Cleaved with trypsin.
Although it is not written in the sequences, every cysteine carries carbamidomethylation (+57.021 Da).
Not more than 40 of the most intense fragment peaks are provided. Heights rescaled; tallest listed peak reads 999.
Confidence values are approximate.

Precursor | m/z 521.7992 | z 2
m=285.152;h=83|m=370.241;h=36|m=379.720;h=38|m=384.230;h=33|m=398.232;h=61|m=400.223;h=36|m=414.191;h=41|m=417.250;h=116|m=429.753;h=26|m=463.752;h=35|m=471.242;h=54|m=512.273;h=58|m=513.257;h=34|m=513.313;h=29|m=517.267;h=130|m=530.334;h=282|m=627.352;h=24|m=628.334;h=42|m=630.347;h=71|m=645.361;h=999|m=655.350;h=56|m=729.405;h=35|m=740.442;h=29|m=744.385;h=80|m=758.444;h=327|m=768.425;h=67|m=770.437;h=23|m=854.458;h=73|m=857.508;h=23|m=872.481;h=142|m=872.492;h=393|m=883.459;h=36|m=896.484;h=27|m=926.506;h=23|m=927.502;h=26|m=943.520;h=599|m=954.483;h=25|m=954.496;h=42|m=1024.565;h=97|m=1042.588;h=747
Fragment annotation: b3 at 285.152, a4 at 370.241, y6(2+) at 379.720, INR internal at 384.230, b4 at 398.232, y3-NH3 at 400.223, ANID internal at 414.191, y3 at 417.250, y8-NH3(2+) at 463.752, b5 at 513.257, y4-NH3 at 513.313, y4 at 530.334, y5-H2O at 627.352, y5-NH3 at 628.334, y5 at 645.361, y6-H2O at 740.442, y6 at 758.444, y7 at 872.492, b8 at 896.484, y8-NH3 at 926.506, y8-NH3 M+1 at 927.502, y8 at 943.520, parent at 1042.588
Possible peptides:
1) VANIDINRK (0.99)
Precursor error: -8.9 ppm
Explained intensity: 80%
Cleavages seen: 7 of 8